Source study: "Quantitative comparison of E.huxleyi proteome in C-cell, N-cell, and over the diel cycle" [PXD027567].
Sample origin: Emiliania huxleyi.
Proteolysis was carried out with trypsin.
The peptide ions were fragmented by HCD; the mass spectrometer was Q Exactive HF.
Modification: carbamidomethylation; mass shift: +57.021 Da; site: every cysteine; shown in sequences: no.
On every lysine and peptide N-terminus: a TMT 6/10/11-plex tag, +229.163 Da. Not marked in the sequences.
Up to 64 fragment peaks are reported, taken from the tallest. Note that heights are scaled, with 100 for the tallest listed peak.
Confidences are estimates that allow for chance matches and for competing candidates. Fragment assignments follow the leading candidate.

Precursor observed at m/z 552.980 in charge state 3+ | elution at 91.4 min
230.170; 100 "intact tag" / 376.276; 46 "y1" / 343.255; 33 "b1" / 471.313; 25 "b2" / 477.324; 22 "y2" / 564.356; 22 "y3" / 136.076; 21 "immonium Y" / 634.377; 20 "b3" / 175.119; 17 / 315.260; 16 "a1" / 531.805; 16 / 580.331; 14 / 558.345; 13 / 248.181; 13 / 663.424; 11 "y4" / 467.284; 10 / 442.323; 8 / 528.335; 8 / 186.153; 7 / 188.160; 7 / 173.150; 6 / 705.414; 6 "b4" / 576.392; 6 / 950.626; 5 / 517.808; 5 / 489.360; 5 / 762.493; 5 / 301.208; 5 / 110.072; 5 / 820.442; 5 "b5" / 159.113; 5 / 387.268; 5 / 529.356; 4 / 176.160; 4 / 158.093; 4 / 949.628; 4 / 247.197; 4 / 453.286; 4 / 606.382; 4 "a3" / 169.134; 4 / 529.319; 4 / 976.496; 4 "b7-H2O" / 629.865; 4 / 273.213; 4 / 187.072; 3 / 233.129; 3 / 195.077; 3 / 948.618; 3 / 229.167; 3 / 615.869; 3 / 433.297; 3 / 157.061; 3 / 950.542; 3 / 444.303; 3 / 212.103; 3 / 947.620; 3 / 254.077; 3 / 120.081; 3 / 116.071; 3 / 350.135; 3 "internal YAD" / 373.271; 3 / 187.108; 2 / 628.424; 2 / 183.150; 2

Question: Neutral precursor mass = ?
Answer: That works out to 1655.918 Da: (m/z − 1.00728) × 3.

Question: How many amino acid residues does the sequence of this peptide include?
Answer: It contains 11 residues.

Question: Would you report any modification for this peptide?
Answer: No modifications to list.

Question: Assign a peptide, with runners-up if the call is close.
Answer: LQYADSSVSTK, probability 0.99

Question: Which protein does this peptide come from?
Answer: ubiquitinyl hydrolase 1 (EHUX00137_LOCUS5321, A0A6V2MAN2), residues 246 to 256; it is shared, with other genes numbering 1.